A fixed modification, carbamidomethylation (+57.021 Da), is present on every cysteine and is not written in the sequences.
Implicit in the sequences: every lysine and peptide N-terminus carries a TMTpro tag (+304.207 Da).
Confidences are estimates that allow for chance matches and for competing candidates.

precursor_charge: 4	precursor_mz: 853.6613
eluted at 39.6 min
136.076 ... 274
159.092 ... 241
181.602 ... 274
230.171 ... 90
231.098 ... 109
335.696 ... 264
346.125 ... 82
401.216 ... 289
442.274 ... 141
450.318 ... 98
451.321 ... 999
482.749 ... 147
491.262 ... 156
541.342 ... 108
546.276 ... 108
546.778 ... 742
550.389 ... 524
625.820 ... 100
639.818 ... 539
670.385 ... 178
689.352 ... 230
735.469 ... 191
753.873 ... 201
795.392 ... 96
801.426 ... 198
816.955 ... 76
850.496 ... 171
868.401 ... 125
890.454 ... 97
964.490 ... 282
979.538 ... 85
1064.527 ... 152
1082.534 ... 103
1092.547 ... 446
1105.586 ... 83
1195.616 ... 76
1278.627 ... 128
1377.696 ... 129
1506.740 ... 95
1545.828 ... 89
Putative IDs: {"HVEMYQWVETEESSEYTEDGQVK": "near certain, 99%"}
Modified residues: only the fixed ones; Elemental formula: C137[13C]14H225N31[15N]4O52S; Monoisotopic mass: 3410.6110 Da; Matched intensity: 81%; Cleavages seen: 14 of 22; From protein: Transmembrane protein 43 (Tmem43, Q9DBS1); Residues: 118-140; Species: Mus musculus; Observed mass: 3410.616 Da; Order not shown by the fragments: T10-T17, G20-Q21
Annotated peaks:
imm. Y	136.076
imm. W	159.092
internal ET	231.098
b3++	335.696
internal EES	346.125
b4++	401.216
b1	442.274
y1	451.321
b5++	482.749
b2	541.342
b6++	546.778
y2	550.389
b7++	639.818
b3	670.385
b8++	689.352
y4	735.469
b9++	753.873
b10-H2O++	795.392
b4	801.426
y5	850.496
b5	964.490
y6	979.538
b6	1092.547
b7	1278.627
b8	1377.696
b9	1506.740

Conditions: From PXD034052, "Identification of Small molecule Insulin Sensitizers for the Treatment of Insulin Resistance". Sample from Mus musculus. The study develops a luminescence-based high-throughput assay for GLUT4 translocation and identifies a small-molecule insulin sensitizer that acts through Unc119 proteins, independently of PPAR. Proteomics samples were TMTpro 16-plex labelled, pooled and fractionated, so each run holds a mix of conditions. Proteins were cut into peptides with trypsin. Tandem mass spectra were obtained on Orbitrap Eclipse by means of HCD fragmentation.